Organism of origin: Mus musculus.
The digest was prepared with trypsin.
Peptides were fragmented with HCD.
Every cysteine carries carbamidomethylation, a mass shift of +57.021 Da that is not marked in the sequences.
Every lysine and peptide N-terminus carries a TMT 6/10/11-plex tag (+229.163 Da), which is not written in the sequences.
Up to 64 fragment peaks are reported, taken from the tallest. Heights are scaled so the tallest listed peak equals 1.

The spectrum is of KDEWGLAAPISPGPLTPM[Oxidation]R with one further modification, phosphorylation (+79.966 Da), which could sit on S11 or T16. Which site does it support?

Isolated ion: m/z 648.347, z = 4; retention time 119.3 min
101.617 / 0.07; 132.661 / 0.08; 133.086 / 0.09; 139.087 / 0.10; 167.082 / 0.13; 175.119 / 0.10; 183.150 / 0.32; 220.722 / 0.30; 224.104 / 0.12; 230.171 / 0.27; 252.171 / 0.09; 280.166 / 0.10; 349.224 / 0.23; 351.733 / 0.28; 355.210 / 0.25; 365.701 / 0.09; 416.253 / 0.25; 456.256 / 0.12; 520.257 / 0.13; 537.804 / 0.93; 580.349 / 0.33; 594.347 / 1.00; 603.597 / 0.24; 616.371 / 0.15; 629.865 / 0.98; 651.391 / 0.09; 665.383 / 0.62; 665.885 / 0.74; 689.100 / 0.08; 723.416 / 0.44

Placement on S11 fits y6(2+) at 365.701 and y4 at 520.257; placement on T16 does not. S11 carries the modification: KDEWGLAAPIS[Phospho]PGPLTPM[Oxidation]R.

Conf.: near certain
Annotated peaks:
594.35  b6(2+)
629.87  b7(2+)
537.80  b5(2+)
665.89  b8(2+) iso1
665.38  b8(2+)
723.42  y7-CH4SO
351.73  b2(2+)
230.17  intact tag
416.25  b3(2+)
355.21  y3-CH4SO
520.26  y4
456.26  y4-CH4SO
175.12  y1
365.70  y6(2+)